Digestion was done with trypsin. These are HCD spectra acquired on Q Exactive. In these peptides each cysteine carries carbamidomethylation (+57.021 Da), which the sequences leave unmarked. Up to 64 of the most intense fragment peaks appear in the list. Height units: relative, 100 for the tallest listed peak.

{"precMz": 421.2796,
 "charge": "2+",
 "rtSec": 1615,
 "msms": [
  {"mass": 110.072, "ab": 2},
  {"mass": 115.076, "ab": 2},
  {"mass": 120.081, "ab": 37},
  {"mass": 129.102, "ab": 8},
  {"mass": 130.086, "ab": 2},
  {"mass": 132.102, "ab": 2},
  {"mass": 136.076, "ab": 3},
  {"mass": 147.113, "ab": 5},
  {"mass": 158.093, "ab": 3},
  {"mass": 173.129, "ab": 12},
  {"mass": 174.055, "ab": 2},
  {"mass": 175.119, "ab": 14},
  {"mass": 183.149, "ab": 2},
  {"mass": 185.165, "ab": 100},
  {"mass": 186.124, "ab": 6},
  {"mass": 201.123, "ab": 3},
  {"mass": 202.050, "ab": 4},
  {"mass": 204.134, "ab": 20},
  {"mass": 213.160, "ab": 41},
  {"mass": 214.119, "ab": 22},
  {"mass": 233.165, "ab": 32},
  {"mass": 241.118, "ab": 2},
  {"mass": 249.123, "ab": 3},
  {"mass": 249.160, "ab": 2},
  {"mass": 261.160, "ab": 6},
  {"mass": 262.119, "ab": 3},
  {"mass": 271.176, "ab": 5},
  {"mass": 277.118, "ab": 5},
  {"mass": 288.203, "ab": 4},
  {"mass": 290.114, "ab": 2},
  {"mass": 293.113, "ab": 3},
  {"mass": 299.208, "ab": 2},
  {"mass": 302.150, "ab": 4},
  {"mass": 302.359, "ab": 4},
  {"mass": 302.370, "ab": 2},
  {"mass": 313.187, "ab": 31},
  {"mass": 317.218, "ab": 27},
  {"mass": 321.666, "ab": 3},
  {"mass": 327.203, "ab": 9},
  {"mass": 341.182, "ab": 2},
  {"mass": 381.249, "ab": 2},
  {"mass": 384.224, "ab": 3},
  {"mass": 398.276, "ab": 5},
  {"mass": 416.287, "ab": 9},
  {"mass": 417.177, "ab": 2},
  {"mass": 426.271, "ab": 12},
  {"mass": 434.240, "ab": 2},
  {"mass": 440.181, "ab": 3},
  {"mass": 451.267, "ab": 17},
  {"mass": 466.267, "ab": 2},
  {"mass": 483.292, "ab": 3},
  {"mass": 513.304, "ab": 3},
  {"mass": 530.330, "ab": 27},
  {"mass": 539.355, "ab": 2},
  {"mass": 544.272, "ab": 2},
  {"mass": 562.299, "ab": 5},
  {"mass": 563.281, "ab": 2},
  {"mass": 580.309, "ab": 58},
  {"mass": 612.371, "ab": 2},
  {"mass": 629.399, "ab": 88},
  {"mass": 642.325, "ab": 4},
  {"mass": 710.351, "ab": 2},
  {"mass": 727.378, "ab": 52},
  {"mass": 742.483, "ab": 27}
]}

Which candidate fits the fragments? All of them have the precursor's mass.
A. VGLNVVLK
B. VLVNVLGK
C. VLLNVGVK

Answer: B

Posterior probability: 0.99
Matched peaks: y1 at 147.11 | y2 at 204.13 | y3 at 317.22 | y4 at 416.29 | y5 at 530.33 | y6 at 629.40 | y7 at 742.48 | b2 at 213.16 | b4 at 426.27 | y1-H2O at 129.10 | y1-NH3 at 130.09 | y2-H2O at 186.12 | y3-H2O at 299.21 | y4-H2O at 398.28 | y5-NH3 at 513.30 | y6-NH3 at 612.37 | a2 at 185.17 | internal VN at 214.12 | internal VNV at 313.19 | internal LVN at 327.20 | internal NVLG at 384.22